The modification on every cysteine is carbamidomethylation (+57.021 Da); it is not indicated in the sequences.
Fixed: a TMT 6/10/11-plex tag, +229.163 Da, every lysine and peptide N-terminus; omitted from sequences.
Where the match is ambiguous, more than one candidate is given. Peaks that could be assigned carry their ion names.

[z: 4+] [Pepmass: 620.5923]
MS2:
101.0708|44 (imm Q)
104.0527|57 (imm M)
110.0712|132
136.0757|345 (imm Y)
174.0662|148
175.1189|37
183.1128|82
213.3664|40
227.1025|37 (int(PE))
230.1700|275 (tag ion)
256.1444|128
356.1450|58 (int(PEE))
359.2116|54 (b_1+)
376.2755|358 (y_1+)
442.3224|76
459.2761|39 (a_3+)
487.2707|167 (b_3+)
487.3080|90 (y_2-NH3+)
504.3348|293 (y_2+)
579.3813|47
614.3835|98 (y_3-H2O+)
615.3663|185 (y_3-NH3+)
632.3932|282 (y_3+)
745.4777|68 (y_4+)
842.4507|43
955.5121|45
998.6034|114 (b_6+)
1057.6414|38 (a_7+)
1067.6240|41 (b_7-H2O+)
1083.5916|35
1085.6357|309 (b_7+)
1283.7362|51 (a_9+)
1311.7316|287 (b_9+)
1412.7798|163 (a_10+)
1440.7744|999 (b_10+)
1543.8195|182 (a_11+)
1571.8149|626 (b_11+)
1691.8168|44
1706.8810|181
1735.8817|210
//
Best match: EGAPGKSPEEMYIQQK (99%)
Mods: only the fixed ones
Elemental formula: C101[13C]12H182N23[15N]3O33S
Theoretical neutral mass: 2478.3397 Da
Explained intensity: 81%
Cleavages seen: 11 of 15
From protein: Beta-catenin-interacting protein 1 (CTNNBIP1, Q9NSA3)
Species: Homo sapiens
Neutral mass: 2478.340 Da

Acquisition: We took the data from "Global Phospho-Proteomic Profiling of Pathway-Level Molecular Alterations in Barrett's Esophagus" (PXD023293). Source species: Homo sapiens. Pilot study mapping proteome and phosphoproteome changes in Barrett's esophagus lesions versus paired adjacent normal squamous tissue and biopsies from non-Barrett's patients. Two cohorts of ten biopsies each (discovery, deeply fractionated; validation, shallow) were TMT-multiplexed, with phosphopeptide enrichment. Conditions of this sample: material: esophageal biopsy; multiplexed: Barrett's esophagus, paired adjacent normal and non-Barrett's control biopsies. The digesting enzyme was trypsin. Run on Q Exactive HF-X. Processing: isotope clusters collapsed and converted to charge 1; other peaks left as measured.